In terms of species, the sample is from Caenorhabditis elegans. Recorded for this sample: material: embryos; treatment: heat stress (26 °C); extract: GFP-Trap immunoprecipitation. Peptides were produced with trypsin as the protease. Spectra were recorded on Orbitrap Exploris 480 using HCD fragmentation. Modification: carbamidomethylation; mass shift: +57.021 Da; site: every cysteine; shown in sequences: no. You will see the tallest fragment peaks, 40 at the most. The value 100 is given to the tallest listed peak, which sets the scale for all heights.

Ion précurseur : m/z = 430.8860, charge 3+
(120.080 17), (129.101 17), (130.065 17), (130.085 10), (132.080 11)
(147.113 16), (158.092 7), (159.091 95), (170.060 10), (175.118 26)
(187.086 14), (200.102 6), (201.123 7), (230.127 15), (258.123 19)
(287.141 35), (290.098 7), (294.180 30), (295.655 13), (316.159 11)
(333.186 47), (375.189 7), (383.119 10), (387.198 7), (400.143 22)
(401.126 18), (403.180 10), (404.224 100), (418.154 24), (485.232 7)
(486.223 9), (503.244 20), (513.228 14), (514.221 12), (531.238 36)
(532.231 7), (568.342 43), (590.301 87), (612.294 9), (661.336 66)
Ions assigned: 175.12 = y1 | 333.19 = y3 | 404.22 = y4 | 590.30 = y5 | 295.66 = y5++ | 661.34 = y6 | 418.15 = b4 | 531.24 = b5 | 158.09 = y1-NH3 | 316.16 = y3-NH3 | 387.20 = y4-NH3 | 287.14 = y5-NH3++ | 400.14 = b4-H2O | 401.13 = b4-NH3 | 513.23 = b5-H2O | 612.29 = b6-H2O | 503.24 = a5 | 230.13 = int. AW-CO | 258.12 = int. AW | 290.10 = int. SSD | 403.18 = int. SSDI | 159.09 = imm W
Rank 1: QSSDIVAWASAR, 0.99
Modified residues: none
Bonds covered: 7 of 11
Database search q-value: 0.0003
Species: Caenorhabditis elegans
Observed mass: 1289.636 Da